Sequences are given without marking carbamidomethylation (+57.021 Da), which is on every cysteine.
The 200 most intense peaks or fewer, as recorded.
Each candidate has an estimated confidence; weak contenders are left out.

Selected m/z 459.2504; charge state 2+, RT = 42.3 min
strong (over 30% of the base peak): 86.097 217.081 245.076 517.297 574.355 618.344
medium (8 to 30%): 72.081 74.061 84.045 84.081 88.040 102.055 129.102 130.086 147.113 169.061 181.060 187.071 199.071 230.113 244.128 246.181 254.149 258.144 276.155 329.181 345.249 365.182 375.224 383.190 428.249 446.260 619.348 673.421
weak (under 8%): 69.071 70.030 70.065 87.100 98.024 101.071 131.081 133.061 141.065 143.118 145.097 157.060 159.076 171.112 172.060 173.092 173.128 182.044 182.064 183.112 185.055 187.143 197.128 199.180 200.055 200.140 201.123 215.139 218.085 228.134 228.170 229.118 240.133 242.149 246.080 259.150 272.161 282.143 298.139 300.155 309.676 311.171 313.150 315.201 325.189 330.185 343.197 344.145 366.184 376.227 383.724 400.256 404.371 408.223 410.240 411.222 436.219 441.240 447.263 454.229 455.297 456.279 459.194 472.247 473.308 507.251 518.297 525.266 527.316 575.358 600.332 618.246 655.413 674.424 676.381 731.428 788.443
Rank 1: EGITAAVEK (confidence 0.99)
Modified residues: none; Molecular formula: C39H68N10O15; Theoretical neutral mass: 916.4866 Da; Precursor error: -0.3 ppm; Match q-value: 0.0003; Taxon: Chlamydomonas reinhardtii; Measured neutral mass: 916.486 Da
Identified fragments: 86.097: immonium L/I, 618.344: y6, 517.297: y5, 72.081: immonium V, 446.260: y4, 147.113: y1, 276.155: y2, 258.144: y2-H2O, 375.224: y3, 383.190: b4-H2O, 102.055: a1, 130.086: y1-NH3, 84.045: immonium E-H2O, 129.102: y1-H2O, 244.128: internal-TAA, 428.249: y4-H2O, 187.071: b2, 169.061: b2-H2O, 74.061: immonium T, 84.081: immonium K-NH3, 619.348: y6 iso1, 143.118: internal-GI-CO, 173.092: internal-TA, 171.112: internal-GI, 518.297: y5 iso1, 215.139: internal-IT, 145.097: internal-TA-CO, 282.143: b3-H2O, 343.197: internal-GITA, 201.123: internal-VE-CO, 309.676: y6 2+, 187.143: internal-IT-CO, 87.100: immonium L/I iso1, 447.263: y4 iso1, 197.128: internal-IT-H2O, 159.076: a2, 242.149: internal-AAV, 300.155: b3, 454.229: b5-H2O, 229.118: internal-VE, 731.428: y7, 525.266: b6-H2O, 600.332: y6-H2O, 272.161: a3, 788.443: y8, 259.150: y2-H2O iso1, 376.227: y3 iso1
Likely also present: DEVTQVVK (2+, m/z 459.25): 245.076: b2, 246.181: y2, 344.145: b3, 345.249: y3, 473.308: y4, 574.355: y5, 673.421: y6

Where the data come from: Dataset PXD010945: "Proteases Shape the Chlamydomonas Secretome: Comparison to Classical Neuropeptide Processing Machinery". Source species: Chlamydomonas reinhardtii. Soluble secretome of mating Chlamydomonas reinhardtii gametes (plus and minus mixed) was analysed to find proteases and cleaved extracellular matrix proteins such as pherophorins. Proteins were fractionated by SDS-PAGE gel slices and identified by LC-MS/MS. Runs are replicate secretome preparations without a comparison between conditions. Sample details: material: soluble secretome of mating gametes; extract: SDS-PAGE gel slice, tryptic digest. Enzyme: trypsin. The data come from Orbitrap Fusion.